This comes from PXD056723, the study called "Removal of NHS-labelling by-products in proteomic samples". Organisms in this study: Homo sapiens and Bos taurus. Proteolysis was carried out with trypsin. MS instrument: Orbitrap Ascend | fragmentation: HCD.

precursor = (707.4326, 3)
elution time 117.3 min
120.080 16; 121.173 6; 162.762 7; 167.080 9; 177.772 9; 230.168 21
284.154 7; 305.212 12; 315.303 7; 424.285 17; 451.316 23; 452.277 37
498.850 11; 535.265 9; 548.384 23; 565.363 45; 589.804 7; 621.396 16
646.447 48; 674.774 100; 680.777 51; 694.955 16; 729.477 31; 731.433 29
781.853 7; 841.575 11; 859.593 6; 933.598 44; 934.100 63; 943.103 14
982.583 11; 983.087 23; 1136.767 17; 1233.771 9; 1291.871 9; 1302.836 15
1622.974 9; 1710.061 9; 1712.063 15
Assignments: 451.32 y1; 498.85 y3(2+); 548.38 y4(2+); 1291.87 y6; 646.45 y6(2+); 452.28 b1; 565.36 b2; 729.48 y8-H3PO4(2+); 731.43 b4-H3PO4; 424.29 a1; 674.77 parent-H3PO4(3+); 841.58 PVVIK(tmtpro) internal; 120.08 imm. F; 305.21 tag ion
Peptide matches: {"(tmtpro)-FLPS(ph)PVVIK(tmtpro)K(tmtpro)": "99%"}
Formula: C80[13C]21H170N15[15N]6O24P | Calculated monoisotopic mass: 2119.2992 Da | Precursor mass error: -10.9 ppm | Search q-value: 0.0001 | Observed mass: 2119.276 Da | Order not fixed by the main ion series: P3-S4, P5-V6, I8-K9